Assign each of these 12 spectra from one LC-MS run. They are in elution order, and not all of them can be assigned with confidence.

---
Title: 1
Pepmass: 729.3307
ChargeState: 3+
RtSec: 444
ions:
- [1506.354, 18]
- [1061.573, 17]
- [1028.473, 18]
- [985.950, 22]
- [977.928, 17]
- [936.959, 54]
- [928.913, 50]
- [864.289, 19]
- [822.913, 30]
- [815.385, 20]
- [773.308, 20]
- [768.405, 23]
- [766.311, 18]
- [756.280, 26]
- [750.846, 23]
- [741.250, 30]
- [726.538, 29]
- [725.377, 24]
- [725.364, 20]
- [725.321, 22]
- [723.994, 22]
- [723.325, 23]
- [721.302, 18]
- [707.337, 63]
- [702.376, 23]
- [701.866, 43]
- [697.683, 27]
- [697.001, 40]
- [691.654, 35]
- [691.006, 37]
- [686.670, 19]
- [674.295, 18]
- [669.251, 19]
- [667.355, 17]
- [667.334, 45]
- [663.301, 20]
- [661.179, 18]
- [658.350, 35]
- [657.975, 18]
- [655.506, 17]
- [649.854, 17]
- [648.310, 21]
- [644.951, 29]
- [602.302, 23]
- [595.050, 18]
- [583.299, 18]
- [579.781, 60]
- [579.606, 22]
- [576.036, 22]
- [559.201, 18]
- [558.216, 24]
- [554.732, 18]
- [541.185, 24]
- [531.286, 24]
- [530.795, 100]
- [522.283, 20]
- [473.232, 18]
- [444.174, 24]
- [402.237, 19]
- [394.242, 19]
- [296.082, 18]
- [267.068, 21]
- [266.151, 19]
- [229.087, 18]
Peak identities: PPAK internal 394.242, b4 444.174, y4-H3PO4 473.232, y10-H3PO4²⁺ 530.795, b5-NH3 541.185, b5 558.216, y10²⁺ 579.781, y13-H3PO4²⁺ 658.350, y6-H3PO4 667.355, b6-NH3 669.251, y14-H3PO4²⁺ 701.866, y13²⁺ 707.337, prec-H2O³⁺ 723.325, y14²⁺ 750.846, b7-NH3 756.280, b7 773.308, y16-H3PO4²⁺ 822.913, y17²⁺ 928.913, y18-H3PO4²⁺ 936.959, y18²⁺ 985.950
Possible sequences:
* NTNNNQSPSAPPAKPPS[Phospho]TQR [moderate]
* NTNNNQSPSAPPAKPPST[Phospho]QR [very low]
The peaks do not settle the modification site.

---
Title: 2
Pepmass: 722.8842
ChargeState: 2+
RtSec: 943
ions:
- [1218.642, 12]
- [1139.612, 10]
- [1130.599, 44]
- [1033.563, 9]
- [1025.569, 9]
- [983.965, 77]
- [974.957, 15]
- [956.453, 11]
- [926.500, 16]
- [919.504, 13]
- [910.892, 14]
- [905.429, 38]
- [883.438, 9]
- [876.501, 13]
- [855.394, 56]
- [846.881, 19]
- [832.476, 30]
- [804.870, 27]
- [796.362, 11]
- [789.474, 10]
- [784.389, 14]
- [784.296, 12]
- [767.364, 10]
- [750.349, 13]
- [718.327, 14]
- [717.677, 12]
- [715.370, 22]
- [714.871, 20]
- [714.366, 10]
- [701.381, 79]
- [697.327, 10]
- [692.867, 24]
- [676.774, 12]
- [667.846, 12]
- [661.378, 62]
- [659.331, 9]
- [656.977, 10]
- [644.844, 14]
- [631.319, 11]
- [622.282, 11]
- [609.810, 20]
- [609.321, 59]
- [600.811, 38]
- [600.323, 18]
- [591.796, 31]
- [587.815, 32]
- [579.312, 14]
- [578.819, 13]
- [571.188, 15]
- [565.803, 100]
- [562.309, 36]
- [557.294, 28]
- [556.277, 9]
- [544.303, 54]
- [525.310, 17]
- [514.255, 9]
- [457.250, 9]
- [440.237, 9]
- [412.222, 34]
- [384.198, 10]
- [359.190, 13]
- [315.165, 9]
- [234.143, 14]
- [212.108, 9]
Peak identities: y2 234.143, b3 315.165, b4 412.222, y5-H2O 544.303, y10-NH3²⁺ 557.294, y5 562.309, y10²⁺ 565.803, y11-H2O²⁺ 600.323, y11-NH3²⁺ 600.811, y11²⁺ 609.321, y6 661.378, prec-NH3²⁺ 714.366, b7-NH3 767.364, b7 784.389, y7 832.476, b8 883.438, y8 919.504, y9 1033.563, y10 1130.599
Possible sequences:
* INSPNSK[Carbamyl]VNTLSK [high]

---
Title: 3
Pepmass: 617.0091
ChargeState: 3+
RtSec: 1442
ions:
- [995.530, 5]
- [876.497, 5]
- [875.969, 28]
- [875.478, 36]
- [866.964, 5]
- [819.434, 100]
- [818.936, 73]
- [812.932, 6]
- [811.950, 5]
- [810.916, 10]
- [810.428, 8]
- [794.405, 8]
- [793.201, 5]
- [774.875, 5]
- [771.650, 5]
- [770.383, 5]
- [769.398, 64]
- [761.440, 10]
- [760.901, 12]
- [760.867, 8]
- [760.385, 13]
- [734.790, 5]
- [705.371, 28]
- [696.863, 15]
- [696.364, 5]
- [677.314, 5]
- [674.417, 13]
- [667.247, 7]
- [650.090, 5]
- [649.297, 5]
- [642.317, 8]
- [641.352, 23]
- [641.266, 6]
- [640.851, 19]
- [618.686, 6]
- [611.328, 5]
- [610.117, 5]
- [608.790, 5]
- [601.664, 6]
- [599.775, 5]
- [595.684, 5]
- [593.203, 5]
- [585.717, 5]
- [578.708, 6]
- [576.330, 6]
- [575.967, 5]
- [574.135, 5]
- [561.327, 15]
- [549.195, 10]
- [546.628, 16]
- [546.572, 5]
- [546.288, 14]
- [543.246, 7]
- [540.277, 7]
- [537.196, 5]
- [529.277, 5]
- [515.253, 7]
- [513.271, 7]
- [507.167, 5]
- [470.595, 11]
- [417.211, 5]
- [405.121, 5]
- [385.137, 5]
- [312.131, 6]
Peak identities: y13³⁺ 513.271, QEER internal 543.246, y14³⁺ 546.288, y5 561.327, y10²⁺ 576.330, prec-NH3³⁺ 611.328, y11²⁺ 640.851, y11²⁺ 13C 641.352, y6 674.417, y12-H2O²⁺ 696.364, y12-NH3²⁺ 696.863, y12²⁺ 705.371, y13-H2O²⁺ 760.385, y7 761.440, y13²⁺ 769.398, y14-NH3²⁺ 810.428, y14²⁺ 818.936, y14²⁺ 13C 819.434, y15-NH3²⁺ 866.964, y15²⁺ 875.478
Possible sequences:
* VLVQEERPHSLSSLVR [very high]

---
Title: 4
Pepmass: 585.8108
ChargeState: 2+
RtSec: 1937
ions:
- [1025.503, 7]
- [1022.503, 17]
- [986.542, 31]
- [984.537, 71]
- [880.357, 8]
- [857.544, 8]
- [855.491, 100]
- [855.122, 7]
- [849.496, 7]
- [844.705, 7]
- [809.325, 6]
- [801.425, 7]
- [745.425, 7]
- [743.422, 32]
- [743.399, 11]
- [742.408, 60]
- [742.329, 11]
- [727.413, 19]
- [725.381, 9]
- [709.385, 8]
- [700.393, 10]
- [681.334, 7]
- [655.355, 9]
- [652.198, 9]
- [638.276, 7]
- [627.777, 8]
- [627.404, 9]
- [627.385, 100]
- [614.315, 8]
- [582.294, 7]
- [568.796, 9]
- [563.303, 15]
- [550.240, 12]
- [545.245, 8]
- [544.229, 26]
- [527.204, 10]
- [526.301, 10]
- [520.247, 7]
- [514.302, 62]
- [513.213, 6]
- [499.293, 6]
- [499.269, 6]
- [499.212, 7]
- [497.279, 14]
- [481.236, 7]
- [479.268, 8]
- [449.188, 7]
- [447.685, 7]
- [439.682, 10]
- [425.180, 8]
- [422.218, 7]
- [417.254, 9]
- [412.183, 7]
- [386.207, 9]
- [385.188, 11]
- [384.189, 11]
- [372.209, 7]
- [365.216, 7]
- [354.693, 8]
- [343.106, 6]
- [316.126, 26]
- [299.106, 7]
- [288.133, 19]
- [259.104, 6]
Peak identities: a2 288.133, b2 316.126, y3 417.254, y4-NH3 497.279, y4 514.302, b4 544.229, y5 627.385, y6-NH3 725.381, y6 742.408, y7 855.491, y8 984.537
Possible sequences:
* WELDLPNRK [very high]

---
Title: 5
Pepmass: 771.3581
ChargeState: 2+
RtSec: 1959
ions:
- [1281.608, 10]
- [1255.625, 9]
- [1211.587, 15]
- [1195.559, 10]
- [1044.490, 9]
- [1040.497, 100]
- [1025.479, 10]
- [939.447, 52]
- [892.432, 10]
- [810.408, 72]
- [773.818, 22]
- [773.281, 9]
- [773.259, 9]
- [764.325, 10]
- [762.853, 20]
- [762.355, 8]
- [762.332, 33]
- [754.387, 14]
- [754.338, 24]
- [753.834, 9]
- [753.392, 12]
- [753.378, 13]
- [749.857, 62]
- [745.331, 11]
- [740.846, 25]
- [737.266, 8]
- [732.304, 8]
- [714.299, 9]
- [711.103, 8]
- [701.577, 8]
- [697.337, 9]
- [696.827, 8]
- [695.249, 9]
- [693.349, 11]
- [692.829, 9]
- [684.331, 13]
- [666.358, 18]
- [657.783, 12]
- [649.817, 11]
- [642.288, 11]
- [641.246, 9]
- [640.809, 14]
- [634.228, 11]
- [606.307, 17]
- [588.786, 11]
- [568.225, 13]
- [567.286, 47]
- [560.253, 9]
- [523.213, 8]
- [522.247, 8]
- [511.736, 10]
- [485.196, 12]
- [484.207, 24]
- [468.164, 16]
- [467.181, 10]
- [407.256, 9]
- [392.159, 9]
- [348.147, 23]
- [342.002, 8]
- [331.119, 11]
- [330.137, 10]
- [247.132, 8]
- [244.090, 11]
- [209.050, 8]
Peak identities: b2 244.090, b3 331.119, y3 407.256, b4-H2O 484.207, b4-NH3 485.196, y4 567.286, b10²⁺ 568.225, y10²⁺ 606.307, y11-H2O²⁺ 640.809, y11²⁺ 649.817, y5 666.358, b6-H2O 714.299, b6 732.304, y6 753.392, prec-H2O²⁺ 762.355, prec-NH3²⁺ 762.853, y7 810.408, y8 939.447, y9 1040.497, y10 1211.587, y11-NH3 1281.608
Possible sequences:
* DQSK[Carbamyl]TEGSVC[Carbamidomethyl]LFK [high]

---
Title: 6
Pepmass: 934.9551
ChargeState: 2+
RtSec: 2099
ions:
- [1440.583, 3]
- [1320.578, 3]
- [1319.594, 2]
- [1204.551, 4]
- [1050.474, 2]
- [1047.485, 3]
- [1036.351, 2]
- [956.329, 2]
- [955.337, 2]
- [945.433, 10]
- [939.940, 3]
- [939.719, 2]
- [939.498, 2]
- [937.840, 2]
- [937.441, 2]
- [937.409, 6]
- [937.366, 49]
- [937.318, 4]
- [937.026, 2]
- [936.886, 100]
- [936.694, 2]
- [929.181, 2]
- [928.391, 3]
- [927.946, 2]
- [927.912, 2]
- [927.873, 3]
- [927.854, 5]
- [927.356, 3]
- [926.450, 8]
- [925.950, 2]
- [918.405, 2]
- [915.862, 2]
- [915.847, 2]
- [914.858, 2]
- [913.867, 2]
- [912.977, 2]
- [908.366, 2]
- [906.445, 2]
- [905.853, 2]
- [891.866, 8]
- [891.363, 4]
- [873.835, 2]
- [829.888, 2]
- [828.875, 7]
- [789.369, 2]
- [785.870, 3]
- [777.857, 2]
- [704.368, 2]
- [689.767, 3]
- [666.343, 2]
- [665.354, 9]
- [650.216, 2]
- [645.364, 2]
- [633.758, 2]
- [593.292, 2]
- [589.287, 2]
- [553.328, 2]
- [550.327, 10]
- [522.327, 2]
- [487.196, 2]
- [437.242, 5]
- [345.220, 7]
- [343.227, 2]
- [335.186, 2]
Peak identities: y3 345.220, b4 437.242, b5 550.327, y5 589.287, b6 665.354, b7-H2O 704.368, y15²⁺ 828.875, prec-H2O²⁺ 925.950, y8 945.433, y11 1204.551
Possible sequences:
* LVSHLDGTTPVC[Carbamidomethyl]EDIGR [moderate]

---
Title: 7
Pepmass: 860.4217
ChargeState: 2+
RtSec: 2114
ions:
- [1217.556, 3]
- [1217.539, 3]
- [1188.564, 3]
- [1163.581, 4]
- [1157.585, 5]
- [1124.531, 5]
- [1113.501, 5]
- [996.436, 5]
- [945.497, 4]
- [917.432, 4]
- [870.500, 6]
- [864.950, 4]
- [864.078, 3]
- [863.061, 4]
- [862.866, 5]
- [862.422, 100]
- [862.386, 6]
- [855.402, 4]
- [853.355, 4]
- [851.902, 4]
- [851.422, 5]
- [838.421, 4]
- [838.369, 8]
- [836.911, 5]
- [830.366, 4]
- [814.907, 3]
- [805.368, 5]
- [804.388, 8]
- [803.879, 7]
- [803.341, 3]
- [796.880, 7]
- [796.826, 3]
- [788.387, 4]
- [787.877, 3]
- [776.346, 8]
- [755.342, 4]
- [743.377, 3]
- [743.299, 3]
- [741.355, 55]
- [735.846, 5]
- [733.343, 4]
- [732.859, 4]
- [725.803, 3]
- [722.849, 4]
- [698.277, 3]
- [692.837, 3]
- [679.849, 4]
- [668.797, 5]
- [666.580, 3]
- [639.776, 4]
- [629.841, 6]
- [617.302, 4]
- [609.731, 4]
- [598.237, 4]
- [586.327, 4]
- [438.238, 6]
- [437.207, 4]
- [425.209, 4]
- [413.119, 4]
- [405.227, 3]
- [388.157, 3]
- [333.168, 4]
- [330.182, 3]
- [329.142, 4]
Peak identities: b13²⁺ 722.849, b6 776.346, y14²⁺ 803.879, y14²⁺ 13C 804.388, prec-H2O²⁺ 851.422, prec-NH3²⁺ 851.902, b10 1217.556
Possible sequences:
* IHC[Carbamidomethyl]DHLIEAQLGGEK [very low]

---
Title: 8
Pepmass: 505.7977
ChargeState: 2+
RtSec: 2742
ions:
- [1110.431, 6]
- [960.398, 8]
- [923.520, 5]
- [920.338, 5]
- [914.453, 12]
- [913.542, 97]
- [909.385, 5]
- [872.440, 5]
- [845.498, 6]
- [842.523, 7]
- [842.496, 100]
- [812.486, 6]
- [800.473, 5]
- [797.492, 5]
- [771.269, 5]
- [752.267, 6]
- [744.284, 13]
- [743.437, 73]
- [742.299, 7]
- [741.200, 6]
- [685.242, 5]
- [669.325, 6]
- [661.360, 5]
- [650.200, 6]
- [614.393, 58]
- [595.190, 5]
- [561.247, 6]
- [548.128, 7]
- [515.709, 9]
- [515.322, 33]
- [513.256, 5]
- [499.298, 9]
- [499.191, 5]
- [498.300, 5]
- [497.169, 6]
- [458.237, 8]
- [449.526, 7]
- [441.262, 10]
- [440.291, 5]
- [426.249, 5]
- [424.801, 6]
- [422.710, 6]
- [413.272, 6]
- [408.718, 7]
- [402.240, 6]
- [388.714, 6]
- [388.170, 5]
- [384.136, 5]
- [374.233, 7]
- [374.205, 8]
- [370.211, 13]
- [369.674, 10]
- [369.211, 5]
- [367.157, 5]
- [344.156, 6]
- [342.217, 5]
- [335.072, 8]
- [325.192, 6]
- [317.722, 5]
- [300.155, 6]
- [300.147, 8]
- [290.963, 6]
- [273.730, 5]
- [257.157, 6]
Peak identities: y2-NH3 257.157, AVE internal 300.155, y3 402.240, y4-NH3 498.300, y4 515.322, y5 614.393, y6 743.437, y7 842.523, y8 913.542
Possible sequences:
* PAVEVLQVR [very high]

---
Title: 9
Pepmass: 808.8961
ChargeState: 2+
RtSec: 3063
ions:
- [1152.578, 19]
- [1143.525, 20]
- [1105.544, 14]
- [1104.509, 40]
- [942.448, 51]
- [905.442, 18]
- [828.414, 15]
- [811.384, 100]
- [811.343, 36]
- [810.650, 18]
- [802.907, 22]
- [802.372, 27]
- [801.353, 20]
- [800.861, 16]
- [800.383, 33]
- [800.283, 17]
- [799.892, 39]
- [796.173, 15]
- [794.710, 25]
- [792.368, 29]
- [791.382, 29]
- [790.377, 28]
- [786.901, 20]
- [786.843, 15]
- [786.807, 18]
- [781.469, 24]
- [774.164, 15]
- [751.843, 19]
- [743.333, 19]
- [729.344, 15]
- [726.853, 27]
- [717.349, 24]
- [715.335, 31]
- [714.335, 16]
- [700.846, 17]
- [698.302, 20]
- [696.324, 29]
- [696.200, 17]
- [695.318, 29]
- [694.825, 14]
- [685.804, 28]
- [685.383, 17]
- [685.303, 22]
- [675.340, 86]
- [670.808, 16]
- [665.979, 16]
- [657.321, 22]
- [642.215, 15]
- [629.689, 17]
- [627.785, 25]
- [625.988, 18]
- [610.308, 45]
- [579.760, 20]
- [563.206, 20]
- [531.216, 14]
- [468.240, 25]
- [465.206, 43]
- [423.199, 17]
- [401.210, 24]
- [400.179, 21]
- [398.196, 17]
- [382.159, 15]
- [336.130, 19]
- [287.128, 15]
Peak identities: b4 400.179, y4 465.206, y6-H2O 657.321, y6 675.340, y13-NH3²⁺ 694.825, b7-H2O 696.324, b7 714.335, y14-NH3²⁺ 751.843, y7 790.377, prec-H2O²⁺ 799.892, prec-NH3²⁺ 800.383, b9 942.448, y10 1104.509, b11 1152.578
Possible sequences:
* PNTSLNSLDPIC[Carbamidomethyl]SAK [low]

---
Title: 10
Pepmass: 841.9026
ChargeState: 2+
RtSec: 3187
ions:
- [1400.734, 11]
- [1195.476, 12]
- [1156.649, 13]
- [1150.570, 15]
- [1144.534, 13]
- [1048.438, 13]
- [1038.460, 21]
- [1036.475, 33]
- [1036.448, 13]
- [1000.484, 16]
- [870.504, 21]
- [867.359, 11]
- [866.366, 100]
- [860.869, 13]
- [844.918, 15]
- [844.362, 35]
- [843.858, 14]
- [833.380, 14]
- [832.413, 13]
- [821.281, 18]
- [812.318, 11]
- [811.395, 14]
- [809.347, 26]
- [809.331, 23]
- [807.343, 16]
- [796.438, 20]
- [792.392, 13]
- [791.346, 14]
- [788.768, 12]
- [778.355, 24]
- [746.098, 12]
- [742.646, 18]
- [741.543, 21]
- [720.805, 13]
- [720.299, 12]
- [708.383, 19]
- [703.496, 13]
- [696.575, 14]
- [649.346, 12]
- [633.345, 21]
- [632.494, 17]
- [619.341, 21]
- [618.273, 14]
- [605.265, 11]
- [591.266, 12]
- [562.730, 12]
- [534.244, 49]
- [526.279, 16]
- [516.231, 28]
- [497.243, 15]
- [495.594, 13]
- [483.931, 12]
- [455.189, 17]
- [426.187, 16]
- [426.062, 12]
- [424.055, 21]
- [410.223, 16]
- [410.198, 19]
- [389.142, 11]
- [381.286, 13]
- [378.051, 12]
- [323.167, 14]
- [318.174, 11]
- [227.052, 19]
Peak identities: y8-H2O 791.346, y8 809.347, y9 866.366, y11 1036.475
Possible sequences:
* IGSEFIGIGGNYDGAGR [low]

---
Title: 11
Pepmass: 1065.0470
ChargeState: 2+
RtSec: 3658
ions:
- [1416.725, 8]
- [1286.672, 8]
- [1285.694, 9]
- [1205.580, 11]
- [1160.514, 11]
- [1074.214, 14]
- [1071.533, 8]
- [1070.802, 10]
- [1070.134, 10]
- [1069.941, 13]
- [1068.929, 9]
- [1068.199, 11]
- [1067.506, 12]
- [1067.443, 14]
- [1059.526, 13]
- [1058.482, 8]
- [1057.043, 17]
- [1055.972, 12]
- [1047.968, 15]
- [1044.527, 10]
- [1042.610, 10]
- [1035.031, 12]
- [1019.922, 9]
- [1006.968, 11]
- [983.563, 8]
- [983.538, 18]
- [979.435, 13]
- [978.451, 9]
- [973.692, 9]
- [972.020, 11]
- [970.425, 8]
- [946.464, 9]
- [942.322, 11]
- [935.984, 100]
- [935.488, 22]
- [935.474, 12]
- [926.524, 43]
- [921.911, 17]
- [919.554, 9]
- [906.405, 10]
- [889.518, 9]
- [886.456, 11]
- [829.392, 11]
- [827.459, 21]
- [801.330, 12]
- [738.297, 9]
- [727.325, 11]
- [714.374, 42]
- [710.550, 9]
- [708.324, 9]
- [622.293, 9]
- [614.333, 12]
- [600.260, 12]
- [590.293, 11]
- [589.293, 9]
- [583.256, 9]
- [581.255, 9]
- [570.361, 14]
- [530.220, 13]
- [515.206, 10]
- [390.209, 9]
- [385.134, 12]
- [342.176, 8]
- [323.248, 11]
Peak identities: y3 390.209, y5 589.293, b7 714.374, b8 827.459, b9 926.524, y17²⁺ 935.488, b10 983.563, y9 1059.526
Possible sequences:
* TSAPPFILVGSNVQEAQGWK [low]

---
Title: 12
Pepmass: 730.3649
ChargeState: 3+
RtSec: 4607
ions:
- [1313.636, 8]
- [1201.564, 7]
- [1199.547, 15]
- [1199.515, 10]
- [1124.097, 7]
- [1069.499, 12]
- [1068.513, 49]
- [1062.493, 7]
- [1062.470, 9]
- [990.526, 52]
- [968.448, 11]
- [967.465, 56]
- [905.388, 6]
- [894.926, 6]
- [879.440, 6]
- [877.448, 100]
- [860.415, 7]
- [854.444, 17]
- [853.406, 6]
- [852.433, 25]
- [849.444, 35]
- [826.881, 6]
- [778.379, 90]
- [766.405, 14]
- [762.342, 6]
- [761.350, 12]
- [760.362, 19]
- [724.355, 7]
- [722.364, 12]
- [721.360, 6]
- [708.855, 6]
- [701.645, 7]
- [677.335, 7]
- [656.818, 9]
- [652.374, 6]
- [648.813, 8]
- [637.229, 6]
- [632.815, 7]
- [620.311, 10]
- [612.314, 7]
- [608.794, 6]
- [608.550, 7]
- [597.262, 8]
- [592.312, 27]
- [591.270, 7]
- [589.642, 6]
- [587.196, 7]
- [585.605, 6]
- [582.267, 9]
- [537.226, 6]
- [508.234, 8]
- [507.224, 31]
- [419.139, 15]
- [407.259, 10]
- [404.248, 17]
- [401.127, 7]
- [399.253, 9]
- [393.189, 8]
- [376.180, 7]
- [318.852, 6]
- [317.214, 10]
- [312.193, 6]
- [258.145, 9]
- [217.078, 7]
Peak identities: TD internal 217.078, TGV internal 258.145, y3 317.214, b3 393.189, y4 404.248, TDSD internal 419.139, b4 507.224, y11-H2O²⁺ 591.270, a5 592.312, b5 620.311, y12²⁺ 656.818, b6 721.360, prec-H2O³⁺ 724.355, b7-H2O 760.362, b7-NH3 761.350, b7 778.379, y8 852.433, b8-NH3 860.415, b8 877.448, y9 967.465, b9 990.526, y10 1068.513, y11 1199.547
Possible sequences:
* [Formyl]-NLHNITGVLMTDSDFVSAVK [moderate]

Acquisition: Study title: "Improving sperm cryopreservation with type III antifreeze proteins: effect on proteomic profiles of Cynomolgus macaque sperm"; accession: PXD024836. Conditions of this sample: organism: Macaca fascicularis; material: sperm. Protease: trypsin. The spectra were recorded on timsTOF Pro.